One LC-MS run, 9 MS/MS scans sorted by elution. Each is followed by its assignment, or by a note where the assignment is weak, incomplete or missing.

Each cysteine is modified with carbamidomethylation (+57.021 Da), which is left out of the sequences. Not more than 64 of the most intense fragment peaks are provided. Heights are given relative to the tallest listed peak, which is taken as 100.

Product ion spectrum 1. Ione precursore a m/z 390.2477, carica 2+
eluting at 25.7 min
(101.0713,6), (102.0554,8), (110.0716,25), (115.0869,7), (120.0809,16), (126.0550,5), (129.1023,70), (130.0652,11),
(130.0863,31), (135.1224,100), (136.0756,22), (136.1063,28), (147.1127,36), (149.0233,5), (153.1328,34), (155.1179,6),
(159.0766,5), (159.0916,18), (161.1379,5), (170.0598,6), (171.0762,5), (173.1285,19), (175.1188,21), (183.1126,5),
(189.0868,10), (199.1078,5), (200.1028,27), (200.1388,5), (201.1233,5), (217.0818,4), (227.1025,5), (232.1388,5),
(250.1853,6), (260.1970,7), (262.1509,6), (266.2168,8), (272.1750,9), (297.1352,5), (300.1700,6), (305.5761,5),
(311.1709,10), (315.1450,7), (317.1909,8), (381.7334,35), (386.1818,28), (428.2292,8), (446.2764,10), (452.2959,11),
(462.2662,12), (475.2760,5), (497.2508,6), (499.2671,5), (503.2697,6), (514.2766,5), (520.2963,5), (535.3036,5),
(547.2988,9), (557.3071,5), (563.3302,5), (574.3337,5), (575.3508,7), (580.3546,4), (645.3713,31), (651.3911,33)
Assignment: unidentified

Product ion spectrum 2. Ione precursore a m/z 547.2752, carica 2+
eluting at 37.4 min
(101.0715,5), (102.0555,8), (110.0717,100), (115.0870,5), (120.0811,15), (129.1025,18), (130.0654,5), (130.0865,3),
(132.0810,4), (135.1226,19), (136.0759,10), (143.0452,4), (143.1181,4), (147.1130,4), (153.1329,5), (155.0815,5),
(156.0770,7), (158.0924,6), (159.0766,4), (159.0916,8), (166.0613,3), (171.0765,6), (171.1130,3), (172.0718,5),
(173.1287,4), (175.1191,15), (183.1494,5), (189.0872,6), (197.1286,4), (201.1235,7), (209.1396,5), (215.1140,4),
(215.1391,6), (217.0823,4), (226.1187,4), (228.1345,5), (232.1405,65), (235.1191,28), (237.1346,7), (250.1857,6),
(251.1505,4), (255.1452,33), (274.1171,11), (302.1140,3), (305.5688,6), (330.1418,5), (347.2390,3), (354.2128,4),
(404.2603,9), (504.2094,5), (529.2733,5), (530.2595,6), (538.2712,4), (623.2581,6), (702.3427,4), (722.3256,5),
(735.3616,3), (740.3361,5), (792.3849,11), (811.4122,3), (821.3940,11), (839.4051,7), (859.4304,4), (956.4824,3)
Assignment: HPGSFDVVHV
Conf.: about even, 60%
Competing matches: other, about even, 40%
Fragment assignments: y(2) (255.1452) | y(3) (354.2128) | y(8) (859.4304) | y(9) (956.4824) | b(2) (235.1191) | b(7) (740.3361) | b(8) (839.4051) | y(2)-H2O (237.1346) | b(6)-H2O (623.2581) | b(7)-H2O (722.3256) | b(8)-H2O (821.3940) | a(8) (811.4122) | parent-H2O^2 (538.2712) | int. PGSFD (504.2094) | imm. H (110.0717) | imm. F (120.0811)

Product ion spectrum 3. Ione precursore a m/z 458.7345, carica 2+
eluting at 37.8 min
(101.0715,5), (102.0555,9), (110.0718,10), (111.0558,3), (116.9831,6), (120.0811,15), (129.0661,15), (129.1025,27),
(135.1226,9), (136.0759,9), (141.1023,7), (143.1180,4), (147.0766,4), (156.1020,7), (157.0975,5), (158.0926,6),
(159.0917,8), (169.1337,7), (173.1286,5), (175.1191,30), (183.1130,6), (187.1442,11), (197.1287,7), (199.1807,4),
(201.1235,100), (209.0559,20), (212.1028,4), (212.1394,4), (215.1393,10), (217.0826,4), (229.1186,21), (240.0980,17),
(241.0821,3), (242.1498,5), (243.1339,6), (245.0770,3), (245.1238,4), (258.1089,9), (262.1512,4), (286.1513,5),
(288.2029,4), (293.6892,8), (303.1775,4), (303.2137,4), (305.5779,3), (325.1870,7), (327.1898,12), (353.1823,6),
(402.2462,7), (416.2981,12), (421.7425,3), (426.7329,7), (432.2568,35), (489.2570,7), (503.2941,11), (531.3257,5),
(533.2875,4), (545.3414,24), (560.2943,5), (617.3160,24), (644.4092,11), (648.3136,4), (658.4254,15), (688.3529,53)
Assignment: DIAGAWQR
Conf.: almost certain, 99%
Molecular formula: C40H61N13O12
Mass error: -2.0 ppm
Matched intensity: 38%
Fragment assignments: y(1) (175.1191) | y(2) (303.1775) | y(3) (489.2570) | y(4) (560.2943) | y(5) (617.3160) | y(6) (688.3529) | b(2) (229.1186) | y(1)-NH3 (158.0926) | y(2)-NH3 (286.1513) | a(2) (201.1235) | int. IAG (242.1498) | imm. Q (101.0715) | imm. W (159.0917)

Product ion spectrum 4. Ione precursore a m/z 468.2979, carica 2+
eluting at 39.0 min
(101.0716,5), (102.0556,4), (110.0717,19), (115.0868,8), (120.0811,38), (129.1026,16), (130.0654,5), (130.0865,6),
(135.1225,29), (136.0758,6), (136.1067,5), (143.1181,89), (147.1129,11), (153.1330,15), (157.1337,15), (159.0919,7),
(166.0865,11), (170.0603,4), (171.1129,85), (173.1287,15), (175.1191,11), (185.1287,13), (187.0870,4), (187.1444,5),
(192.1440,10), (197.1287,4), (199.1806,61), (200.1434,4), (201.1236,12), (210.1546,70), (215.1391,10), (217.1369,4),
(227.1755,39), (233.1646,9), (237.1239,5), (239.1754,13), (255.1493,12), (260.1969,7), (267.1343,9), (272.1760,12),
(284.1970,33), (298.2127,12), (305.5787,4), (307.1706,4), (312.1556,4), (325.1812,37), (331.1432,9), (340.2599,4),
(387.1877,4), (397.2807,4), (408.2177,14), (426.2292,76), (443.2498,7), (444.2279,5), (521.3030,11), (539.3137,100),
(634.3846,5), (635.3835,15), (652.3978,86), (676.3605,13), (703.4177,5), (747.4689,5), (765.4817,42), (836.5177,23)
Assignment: VAIIITDGK[Label:13C(6)]
Conf.: almost certain, 99%
Molecular formula: C36[13C]6H76N10O13
Mass error: +1.9 ppm
Matched intensity: 74%
Fragment assignments: y(1) (153.1330) | y(2) (210.1546) | y(3) (325.1812) | y(4) (426.2292) | y(5) (539.3137) | y(6) (652.3978) | y(7) (765.4817) | y(8) (836.5177) | b(2) (171.1129) | b(3) (284.1970) | b(4) (397.2807) | y(1)-H2O (135.1225) | y(1)-NH3 (136.1067) | y(2)-H2O (192.1440) | y(3)-H2O (307.1706) | y(4)-H2O (408.2177) | y(5)-H2O (521.3030) | y(6)-H2O (634.3846) | y(7)-H2O (747.4689) | a(2) (143.1181) | int. AI-CO (157.1337) | int. AI (185.1287) | int. IT-CO (187.1444) | int. IT-H2O (197.1287) | int. II-CO (199.1806) | int. IT (215.1391) | int. II (227.1755) | int. AII (298.2127) | int. III (340.2599) | int. ITDG (387.1877) | int. IITD (443.2498)

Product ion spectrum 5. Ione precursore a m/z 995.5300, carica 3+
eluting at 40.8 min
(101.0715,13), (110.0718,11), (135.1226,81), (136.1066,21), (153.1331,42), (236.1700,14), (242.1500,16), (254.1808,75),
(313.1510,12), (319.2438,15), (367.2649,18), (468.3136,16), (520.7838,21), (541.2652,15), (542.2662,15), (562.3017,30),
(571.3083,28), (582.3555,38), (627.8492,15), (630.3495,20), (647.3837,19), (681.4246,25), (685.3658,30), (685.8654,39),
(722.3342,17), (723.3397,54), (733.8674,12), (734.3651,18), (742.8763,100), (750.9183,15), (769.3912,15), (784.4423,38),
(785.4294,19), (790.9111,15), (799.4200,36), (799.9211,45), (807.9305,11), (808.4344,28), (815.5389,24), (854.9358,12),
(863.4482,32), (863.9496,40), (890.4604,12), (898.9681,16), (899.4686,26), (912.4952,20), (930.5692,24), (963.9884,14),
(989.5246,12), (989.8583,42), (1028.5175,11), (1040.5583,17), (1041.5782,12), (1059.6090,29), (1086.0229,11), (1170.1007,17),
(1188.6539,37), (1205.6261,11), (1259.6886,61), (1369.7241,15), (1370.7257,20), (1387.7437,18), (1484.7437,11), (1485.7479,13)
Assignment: K[Label:13C(6)]ALQEAHQQTLDDLQAEEDK[Label:13C(6)]VNTLTK[Label:13C(6)]
Conf.: almost certain, 99%
Molecular formula: C107[13C]18H208N36O47
Mass error: +2.9 ppm
Matched intensity: 85%
Fragment assignments: y(1) (153.1331) | y(2) (254.1808) | y(3) (367.2649) | y(4) (468.3136) | y(5) (582.3555) | y(6) (681.4246) | y(7) (815.5389) | y(8) (930.5692) | y(9) (1059.6090) | y(10) (1188.6539) | y(11) (1259.6886) | y(11)^2 (630.3495) | y(12) (1387.7437) | y(13)^2 (750.9183) | y(14)^2 (808.4344) | b(3) (319.2438) | b(6) (647.3837) | b(7) (784.4423) | b(8) (912.4952) | b(9) (1040.5583) | b(9)^2 (520.7838) | b(10)^2 (571.3083) | b(11)^2 (627.8492) | b(12) (1369.7241) | b(12)^2 (685.3658) | b(13) (1484.7437) | b(13)^2 (742.8763) | b(14)^2 (799.4200) | b(15)^2 (863.4482) | b(16)^2 (898.9681) | y(1)-H2O (135.1226) | y(1)-NH3 (136.1066) | y(2)-H2O (236.1700) | y(12)-NH3 (1370.7257) | y(12)-NH3^2 (685.8654) | y(14)-NH3^2 (799.9211) | b(10)-H2O^2 (562.3017) | b(13)-H2O^2 (733.8674) | b(13)-NH3^2 (734.3651) | b(14)-NH3^2 (790.9111) | b(15)-NH3^2 (854.9358) | b(16)-NH3^2 (890.4604) | parent-H2O^3 (989.5246) | parent-NH3^3 (989.8583) | int. LQ (242.1500) | imm. Q (101.0715) | imm. H (110.0718) | b(15)^2 iso1 (863.9496) | b(16)^2 iso1 (899.4686) | b(13) iso1 (1485.7479)

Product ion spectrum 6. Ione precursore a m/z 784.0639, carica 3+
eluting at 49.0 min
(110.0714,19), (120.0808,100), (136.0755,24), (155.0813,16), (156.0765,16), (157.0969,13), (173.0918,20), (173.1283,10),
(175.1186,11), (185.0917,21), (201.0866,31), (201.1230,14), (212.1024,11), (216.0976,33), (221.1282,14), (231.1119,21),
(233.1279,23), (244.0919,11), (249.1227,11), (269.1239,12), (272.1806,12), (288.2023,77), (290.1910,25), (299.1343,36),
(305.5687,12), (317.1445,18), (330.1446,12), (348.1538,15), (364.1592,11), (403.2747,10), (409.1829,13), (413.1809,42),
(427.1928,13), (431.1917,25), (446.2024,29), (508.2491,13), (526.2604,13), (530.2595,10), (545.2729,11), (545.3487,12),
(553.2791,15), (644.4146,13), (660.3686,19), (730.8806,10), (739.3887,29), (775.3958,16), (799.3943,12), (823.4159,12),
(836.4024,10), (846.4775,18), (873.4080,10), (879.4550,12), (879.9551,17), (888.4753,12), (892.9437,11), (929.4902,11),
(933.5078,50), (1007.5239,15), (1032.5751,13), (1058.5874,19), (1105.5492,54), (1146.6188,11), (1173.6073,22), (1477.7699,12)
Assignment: GGPGSAVSPYPSFNVSSDVAALHK[Label:13C(6)]
Conf.: almost certain, 99%
Molecular formula: C98[13C]6H158N28O34
Mass error: +0.1 ppm
Matched intensity: 46%
Fragment assignments: y(2) (290.1910) | y(3) (403.2747) | y(5) (545.3487) | y(6) (644.4146) | y(8) (846.4775) | y(9) (933.5078) | y(10) (1032.5751) | y(11) (1146.6188) | y(14) (1477.7699) | y(14)^2 (739.3887) | b(3) (212.1024) | b(4) (269.1239) | b(6) (427.1928) | b(7) (526.2604) | b(10) (873.4080) | y(2)-H2O (272.1806) | y(14)-NH3^2 (730.8806) | b(6)-H2O (409.1829) | b(7)-H2O (508.2491) | int. GSA (216.0976) | int. GPGS (299.1343) | int. SPY-H2O (330.1446) | int. SPY (348.1538) | int. PSFN (446.2024) | int. PSFNV (545.2729) | imm. H (110.0714) | imm. F (120.0808) | imm. Y (136.0755)

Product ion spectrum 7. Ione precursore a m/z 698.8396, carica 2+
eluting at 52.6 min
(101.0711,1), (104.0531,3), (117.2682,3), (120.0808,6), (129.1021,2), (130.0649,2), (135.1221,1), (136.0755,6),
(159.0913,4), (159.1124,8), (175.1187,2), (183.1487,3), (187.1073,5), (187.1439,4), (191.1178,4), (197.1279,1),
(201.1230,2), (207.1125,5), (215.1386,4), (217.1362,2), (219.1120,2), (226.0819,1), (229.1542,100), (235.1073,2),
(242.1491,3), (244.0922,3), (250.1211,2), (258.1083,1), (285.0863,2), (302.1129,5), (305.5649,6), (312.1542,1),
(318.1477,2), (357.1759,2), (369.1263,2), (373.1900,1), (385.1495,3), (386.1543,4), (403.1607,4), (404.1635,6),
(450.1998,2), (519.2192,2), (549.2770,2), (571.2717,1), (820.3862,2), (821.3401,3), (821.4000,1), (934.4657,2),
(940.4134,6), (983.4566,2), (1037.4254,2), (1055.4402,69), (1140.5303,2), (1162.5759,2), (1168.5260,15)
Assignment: AYTGREFDDLPL
Conf.: about even, 60%
Competing matches: other, about even, 40%
Fragment assignments: y(2) (229.1542) | y(10) (1162.5759) | b(2) (235.1073) | b(5) (549.2770) | b(8) (940.4134) | b(9) (1055.4402) | b(10) (1168.5260) | b(3)-H2O (318.1477) | b(9)-H2O (1037.4254) | b(9)-H2O^2 (519.2192) | a(2) (207.1125) | a(10) (1140.5303) | imm. F (120.0808) | imm. Y (136.0755)

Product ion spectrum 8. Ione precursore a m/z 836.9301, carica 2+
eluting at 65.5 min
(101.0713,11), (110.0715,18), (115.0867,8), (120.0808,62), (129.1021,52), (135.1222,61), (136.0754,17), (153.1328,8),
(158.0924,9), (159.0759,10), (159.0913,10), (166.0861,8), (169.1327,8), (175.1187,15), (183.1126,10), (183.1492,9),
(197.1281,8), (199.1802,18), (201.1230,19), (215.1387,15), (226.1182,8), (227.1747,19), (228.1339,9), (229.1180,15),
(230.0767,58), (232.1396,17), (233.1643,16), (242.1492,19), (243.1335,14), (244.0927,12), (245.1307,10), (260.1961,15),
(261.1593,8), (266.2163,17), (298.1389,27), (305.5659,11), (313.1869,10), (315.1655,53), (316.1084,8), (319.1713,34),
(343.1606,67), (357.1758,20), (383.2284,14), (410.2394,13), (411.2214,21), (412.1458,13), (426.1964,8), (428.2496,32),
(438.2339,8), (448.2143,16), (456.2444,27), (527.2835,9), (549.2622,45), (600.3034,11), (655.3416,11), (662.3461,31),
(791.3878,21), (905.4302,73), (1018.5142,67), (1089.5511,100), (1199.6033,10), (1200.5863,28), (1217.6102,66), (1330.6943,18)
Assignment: GGDLLQALNEITESGR
Conf.: almost certain, 99%
Molecular formula: C69H117N21O27
Mass error: +1.7 ppm
Matched intensity: 68%
Fragment assignments: y(1) (175.1187) | y(2) (232.1396) | y(3) (319.1713) | y(4) (448.2143) | y(5) (549.2622) | y(6) (662.3461) | y(7) (791.3878) | y(8) (905.4302) | y(9) (1018.5142) | y(10) (1089.5511) | y(11) (1217.6102) | y(12) (1330.6943) | b(3) (230.0767) | b(4) (343.1606) | b(5) (456.2444) | b(7) (655.3416) | y(1)-NH3 (158.0924) | y(11)-H2O (1199.6033) | y(11)-NH3 (1200.5863) | y(11)-H2O^2 (600.3034) | b(5)-H2O (438.2339) | a(4) (315.1655) | a(5) (428.2496) | int. IT-H2O (197.1281) | int. LL-CO (199.1802) | int. DL-CO (201.1230) | int. IT (215.1387) | int. LL (227.1747) | int. LN (228.1339) | int. DL (229.1180) | int. LQ (242.1492) | int. EI (243.1335) | int. NE (244.0927) | int. LQA (313.1869) | int. LNE (357.1758) | imm. Q (101.0713)

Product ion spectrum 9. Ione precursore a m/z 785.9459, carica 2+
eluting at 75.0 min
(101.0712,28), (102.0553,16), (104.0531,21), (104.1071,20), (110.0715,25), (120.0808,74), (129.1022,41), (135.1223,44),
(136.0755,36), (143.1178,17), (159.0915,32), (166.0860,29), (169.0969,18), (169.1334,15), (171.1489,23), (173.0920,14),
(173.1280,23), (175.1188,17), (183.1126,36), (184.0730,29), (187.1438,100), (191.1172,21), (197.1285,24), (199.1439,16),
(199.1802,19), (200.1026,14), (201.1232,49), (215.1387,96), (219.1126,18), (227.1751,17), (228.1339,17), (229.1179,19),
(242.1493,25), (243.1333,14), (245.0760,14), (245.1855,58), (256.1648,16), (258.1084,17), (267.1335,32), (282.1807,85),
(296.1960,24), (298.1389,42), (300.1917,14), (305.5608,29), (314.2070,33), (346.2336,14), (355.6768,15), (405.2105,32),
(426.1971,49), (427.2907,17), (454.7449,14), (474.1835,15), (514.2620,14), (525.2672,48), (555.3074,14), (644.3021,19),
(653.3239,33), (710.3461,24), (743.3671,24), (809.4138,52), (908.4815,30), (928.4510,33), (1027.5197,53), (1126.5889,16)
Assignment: FAPAEQVQGVVVTLL
Conf.: almost certain, 99%
Molecular formula: C73H119N17O21
Mass error: +0.4 ppm
Matched intensity: 22%
Fragment assignments: y(2) (245.1855) | y(3) (346.2336) | b(2) (219.1126) | b(6) (644.3021) | b(7) (743.3671) | b(9) (928.4510) | b(10) (1027.5197) | b(11) (1126.5889) | y(2)-H2O (227.1751) | y(4)-H2O (427.2907) | a(2) (191.1172) | imm. Q (101.0712) | imm. E (102.0553) | imm. F (120.0808)

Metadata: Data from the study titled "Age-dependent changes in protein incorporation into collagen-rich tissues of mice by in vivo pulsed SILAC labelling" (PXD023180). Source organism: Mus musculus. Male mice were fed a heavy-lysine SILAC diet for 3-week pulses at different ages (weaning to 7 weeks, with or without a 3-week light chase; 12–15 weeks; 42–45 weeks). The study measured new protein incorporation into cartilage, bone, skin and plasma to follow proteome turnover during skeletal growth and ageing. Experimental condition: treatment: pulsed SILAC heavy lysine diet. Digestion enzyme: trypsin. The method of fragmentation was HCD.